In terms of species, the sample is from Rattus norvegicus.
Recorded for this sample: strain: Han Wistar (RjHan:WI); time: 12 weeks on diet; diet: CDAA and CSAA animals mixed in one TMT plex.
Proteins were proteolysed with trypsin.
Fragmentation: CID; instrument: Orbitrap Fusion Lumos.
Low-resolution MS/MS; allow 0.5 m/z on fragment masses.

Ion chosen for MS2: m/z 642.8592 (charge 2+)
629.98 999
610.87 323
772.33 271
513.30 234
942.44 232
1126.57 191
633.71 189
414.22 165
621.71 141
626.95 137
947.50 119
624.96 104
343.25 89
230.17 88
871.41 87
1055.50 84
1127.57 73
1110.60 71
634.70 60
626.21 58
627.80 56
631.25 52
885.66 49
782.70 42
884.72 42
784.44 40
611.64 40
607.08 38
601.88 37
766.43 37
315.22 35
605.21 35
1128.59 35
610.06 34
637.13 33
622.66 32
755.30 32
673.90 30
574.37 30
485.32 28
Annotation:
* 772.33 = y6
* 871.41 = y7
* 942.44 = y8
* 343.25 = b1
* 414.22 = b2
* 513.30 = b3
* 784.44 = b6
* 947.50 = b7
* 1110.60 = b8
* 755.30 = y6-17
* 766.43 = b6-18
* 315.22 = a1
* 485.32 = a3
* 633.71 = prec-18^2
Proposed peptide: [TMT6plex]-LAVPSSYYR (prob. 99%)
Molecular formula: C57[13C]4H94N13[15N]O16 | Precursor mass error: -3.0 ppm | Matched intensity: 36% | Bonds covered: 6 of 8 | Protein's organism: Rattus norvegicus | Peptide ends: one end was not made by the enzyme | Stretches of unproven order: P4-S6